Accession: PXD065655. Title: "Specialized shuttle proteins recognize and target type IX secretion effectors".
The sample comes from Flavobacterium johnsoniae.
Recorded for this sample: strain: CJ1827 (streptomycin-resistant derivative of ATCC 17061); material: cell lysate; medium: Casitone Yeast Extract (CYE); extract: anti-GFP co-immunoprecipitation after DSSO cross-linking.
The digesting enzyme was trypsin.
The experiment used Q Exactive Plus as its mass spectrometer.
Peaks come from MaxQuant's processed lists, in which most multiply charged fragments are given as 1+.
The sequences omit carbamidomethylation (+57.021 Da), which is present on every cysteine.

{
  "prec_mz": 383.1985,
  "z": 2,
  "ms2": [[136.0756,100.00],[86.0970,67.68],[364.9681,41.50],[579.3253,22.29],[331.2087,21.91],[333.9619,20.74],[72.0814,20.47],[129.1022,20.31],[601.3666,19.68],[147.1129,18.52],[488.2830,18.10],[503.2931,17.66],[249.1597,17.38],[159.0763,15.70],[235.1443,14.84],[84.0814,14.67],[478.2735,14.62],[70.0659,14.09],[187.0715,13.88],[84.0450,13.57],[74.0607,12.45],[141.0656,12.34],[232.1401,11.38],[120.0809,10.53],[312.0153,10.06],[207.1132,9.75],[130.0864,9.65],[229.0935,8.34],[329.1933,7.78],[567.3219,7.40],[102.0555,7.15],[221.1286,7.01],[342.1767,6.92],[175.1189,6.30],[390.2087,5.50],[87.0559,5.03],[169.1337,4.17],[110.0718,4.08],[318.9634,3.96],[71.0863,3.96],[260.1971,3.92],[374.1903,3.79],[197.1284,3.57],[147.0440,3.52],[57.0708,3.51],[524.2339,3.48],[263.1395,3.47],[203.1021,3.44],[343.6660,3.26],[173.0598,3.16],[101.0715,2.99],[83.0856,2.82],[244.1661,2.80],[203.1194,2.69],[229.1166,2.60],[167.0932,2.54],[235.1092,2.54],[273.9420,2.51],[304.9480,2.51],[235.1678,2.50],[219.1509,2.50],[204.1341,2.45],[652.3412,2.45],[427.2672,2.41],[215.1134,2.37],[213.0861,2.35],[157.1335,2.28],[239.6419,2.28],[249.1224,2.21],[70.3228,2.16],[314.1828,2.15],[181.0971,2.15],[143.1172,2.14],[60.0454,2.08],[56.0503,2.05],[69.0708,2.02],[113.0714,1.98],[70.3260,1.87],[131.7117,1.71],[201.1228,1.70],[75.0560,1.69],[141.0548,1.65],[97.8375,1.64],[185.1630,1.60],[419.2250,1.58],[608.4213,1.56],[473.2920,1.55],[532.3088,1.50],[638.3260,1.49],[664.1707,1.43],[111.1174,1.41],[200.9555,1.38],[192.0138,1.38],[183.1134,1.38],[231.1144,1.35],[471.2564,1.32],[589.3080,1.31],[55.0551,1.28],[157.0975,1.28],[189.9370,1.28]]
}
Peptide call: GETFVGR
Confidence: firm, 98%
Alternative assignments: none
PTMs: none; Chemical formula: C33H52N10O11; Monoisotopic mass: 764.3817 Da; Mass error: +1.0 ppm; Share of listed intensity explained: 23%; Bonds covered: 5 of 6; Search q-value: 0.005; Species: Flavobacterium johnsoniae
Peak annotations: y(1)+ +R at 175.1189 | y(2)+ +G at 232.1401 | y(3)+ +V at 331.2087 | y(4)+ +F at 478.2735 | y(4)++ at 239.6419 | y(5)+ +T at 579.3253 | b(2)+ +GE at 187.0715 | y(2)-NH3+ at 215.1134 | y(3)-NH3+ at 314.1828 | a(2)+ at 159.0763 | precursor-H2O++ at 374.1903 | immonium V at 72.0814 | immonium T at 74.0607 | immonium E-H2O at 84.0450 | immonium E at 102.0555 | immonium F at 120.0809